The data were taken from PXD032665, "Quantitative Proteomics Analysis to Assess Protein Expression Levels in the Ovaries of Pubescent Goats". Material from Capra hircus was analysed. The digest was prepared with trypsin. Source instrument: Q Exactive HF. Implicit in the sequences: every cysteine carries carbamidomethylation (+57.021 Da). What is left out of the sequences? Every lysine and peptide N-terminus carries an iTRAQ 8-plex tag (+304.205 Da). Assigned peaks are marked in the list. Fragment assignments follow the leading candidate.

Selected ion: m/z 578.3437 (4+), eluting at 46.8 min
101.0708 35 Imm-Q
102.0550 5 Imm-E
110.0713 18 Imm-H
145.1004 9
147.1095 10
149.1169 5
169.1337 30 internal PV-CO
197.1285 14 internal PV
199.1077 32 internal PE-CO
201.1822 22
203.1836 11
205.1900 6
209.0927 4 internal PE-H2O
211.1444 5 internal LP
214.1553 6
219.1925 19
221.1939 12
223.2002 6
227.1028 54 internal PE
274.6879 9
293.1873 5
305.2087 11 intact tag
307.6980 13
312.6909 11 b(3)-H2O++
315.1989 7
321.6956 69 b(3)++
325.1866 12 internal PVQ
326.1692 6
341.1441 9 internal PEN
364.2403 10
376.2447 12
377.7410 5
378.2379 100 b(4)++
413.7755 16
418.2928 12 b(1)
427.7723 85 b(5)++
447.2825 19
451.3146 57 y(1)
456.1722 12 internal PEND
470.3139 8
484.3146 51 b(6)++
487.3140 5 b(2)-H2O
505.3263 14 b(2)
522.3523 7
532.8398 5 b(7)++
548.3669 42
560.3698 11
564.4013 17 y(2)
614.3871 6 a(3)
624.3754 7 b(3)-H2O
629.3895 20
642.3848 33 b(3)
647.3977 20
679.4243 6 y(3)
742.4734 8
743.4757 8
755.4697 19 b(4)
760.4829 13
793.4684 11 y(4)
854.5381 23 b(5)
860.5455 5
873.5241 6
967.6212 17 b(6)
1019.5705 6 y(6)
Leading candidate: ISHLVLPVQPENDLK
Estimated probability: 99%
Modified residues: only the fixed ones | Calculated monoisotopic mass: 2309.3568 Da | Precursor mass error: -4.8 ppm | Explained intensity: 69% | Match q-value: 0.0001 | Neutral mass: 2309.346 Da | Stretches of unproven order: V8-Q9, P10-E11